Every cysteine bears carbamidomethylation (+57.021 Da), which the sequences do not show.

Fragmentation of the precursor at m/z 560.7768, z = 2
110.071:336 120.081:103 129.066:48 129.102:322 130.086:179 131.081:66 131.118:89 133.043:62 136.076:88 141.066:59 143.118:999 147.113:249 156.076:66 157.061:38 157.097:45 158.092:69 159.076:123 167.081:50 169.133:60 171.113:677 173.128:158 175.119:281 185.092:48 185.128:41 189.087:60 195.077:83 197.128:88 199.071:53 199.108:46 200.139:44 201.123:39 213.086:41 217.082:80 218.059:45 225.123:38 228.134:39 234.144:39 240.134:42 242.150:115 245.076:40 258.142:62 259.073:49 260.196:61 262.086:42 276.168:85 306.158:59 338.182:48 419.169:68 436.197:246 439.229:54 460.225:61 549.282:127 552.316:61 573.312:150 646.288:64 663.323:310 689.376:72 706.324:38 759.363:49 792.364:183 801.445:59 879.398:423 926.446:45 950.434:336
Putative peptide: GLASENICTR, probability 0.99
Mods: only the fixed ones
Calculated monoisotopic mass: 1119.5343 Da
Precursor error: +4.3 ppm
Share of listed intensity explained: 58%
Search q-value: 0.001
Precursor neutral mass: 1119.539 Da
Identified fragments: a2 143.118 | b2 171.113 | y7 879.398 | y8 950.434 | y5 663.323 | y1 175.119 | y3 436.197 | y6 792.364 | y4 549.282 | AS internal 159.076 | b3 242.150 | y2 276.168 | SE internal 217.082 | y1-NH3 158.092 | y3-NH3 419.169 | AS-CO internal 131.081 | immonium C(cam) 133.043 | SE-CO internal 189.087 | AS-H2O internal 141.066 | SE-H2O internal 199.071 | NI-CO internal 200.139 | CT internal 262.086 | LA internal 185.128 | NI internal 228.134

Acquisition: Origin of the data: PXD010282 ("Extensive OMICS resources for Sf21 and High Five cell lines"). Species in the dataset: Spodoptera frugiperda and Trichoplusia ni. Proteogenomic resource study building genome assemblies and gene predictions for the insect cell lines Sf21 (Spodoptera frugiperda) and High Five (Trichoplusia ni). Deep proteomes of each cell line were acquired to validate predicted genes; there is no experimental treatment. The sample: strain: Sf21; material: cells; extract: tryptic peptides, high pH reversed-phase prefractionated; method: MaxQuant Andromeda peak list, HCD FTMS. Proteolysis: trypsin. Charge deconvolution was applied to those fragments whose charge was readable.